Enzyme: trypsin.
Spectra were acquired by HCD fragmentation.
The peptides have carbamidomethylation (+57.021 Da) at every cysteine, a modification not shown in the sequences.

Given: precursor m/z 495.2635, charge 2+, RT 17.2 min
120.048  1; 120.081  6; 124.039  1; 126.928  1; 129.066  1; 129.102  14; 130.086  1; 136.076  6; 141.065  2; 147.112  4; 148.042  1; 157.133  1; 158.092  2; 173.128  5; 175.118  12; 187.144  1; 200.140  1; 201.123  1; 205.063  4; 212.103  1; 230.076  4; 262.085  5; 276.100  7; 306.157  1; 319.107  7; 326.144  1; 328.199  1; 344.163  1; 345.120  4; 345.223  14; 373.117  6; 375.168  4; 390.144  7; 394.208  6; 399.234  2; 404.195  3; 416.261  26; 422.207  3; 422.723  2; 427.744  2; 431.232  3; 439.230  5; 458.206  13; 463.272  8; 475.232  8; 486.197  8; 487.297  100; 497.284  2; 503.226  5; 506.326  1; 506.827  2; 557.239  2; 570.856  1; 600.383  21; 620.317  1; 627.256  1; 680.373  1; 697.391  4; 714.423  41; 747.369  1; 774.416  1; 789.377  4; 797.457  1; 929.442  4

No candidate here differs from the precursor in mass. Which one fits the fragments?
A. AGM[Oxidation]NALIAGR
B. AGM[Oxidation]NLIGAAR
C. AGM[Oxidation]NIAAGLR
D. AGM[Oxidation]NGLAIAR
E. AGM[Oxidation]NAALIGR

Option C: AGM[Oxidation]NIAAGLR. Counting the matched b and y ions gives 8 for A, 9 for B, 11 for C, 7 for D and 8 for E.

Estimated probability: 99%
Peaks accounted for: 175.118 (y1 +R) | 345.223 (y3 +GL) | 416.261 (y4 +A) | 487.297 (y5 +A) | 600.383 (y6 +I) | 714.423 (y7 +N) | 431.232 (y8(2+) +M[Oxidation]) | 129.066 (b2 +AG) | 276.100 (b3 +M[Oxidation]) | 390.144 (b4 +N) | 503.226 (b5 +I) | 158.092 (y1-NH3) | 328.199 (y3-NH3) | 399.234 (y4-NH3) | 697.391 (y7-NH3) | 797.457 (y8-CH4SO) | 422.723 (y8-NH3(2+)) | 212.103 (b3-CH4SO) | 326.144 (b4-CH4SO) | 373.117 (b4-NH3) | 439.230 (b5-CH4SO) | 486.197 (b5-NH3) | 557.239 (b6-NH3) | 475.232 (a5) | 205.063 (int(GM[Oxidation])) | 262.085 (int(M[Oxidation]N)) | 319.107 (int(GM[Oxidation]N)) | 375.168 (int(M[Oxidation]NI))